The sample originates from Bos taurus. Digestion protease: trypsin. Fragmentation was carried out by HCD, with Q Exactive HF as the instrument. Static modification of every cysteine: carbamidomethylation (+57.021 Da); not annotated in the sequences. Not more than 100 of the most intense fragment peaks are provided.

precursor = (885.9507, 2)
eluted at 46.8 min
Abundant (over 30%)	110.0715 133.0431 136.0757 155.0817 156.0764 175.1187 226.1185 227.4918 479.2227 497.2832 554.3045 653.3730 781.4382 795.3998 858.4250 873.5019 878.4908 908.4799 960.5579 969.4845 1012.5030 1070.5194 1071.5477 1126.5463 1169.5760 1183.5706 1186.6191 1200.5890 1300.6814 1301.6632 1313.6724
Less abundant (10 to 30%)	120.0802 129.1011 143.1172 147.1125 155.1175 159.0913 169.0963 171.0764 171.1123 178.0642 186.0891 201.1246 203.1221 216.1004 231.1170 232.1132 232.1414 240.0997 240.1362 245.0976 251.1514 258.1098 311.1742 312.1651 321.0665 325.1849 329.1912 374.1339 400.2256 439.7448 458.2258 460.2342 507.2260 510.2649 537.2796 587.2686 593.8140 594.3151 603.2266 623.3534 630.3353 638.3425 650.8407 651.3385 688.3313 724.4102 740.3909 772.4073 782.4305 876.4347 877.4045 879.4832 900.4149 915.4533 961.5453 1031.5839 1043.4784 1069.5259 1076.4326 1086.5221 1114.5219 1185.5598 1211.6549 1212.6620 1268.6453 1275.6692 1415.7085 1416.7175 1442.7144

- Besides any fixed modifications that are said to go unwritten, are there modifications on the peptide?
  None to report.

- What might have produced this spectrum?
  LSQELEYITEDFKR, 0.99

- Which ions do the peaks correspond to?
  y9-NH3 = 1183.5706, y8 = 1071.5477, y1 = 175.1187, y9 = 1200.5890, y7 = 908.4799, y10 = 1313.6724, y6 = 795.3998, imm. Y = 136.0757, y11 = 1442.7144, imm. F = 120.0802, b2 = 201.1246, b4 = 458.2258, b3-H2O = 311.1742

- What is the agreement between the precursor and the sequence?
  With a calculated m/z of 885.9491, the error comes to +1.8 ppm.

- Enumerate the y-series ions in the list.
  y1, y6, y7, y8, y9, y10 and y11.

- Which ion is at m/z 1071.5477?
  The peak at m/z 1071.5477 is assigned to y8, which represents the last 8 residues (YITEDFKR), charge 1+.

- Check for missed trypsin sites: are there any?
  1: after K13.